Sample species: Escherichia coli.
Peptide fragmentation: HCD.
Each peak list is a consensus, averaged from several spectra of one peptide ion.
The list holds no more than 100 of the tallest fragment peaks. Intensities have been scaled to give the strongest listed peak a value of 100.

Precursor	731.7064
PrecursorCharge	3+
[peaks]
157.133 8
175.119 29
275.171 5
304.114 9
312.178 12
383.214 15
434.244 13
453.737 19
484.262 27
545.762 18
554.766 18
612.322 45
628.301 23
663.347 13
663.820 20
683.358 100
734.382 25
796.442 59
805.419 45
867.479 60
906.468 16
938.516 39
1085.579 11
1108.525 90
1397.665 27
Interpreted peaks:
175.119 y1
304.114 int TSD
312.178 y2
383.214 y3
434.244 y8²⁺
453.737 b8²⁺
484.262 y4
545.762 b10-H2O²⁺
554.766 b10²⁺
612.322 y5
628.301 b11²⁺
663.347 b5
663.820 b12²⁺
683.358 y6
734.382 b6
796.442 y7
805.419 b7
867.479 y8
906.468 b8
938.516 y9
1085.579 y10
1108.525 b10
1397.665 b13
Peptide: RLYTEAATSDFAALAQTAHR
Conf.: 0.99
Modifications: none
Elemental formula: C95H149N29O31
Calculated monoisotopic mass: 2192.0974 Da
Matched intensity: 98%
Organism: Escherichia coli
Residues whose order the peaks leave open: R1-E5, S9-D10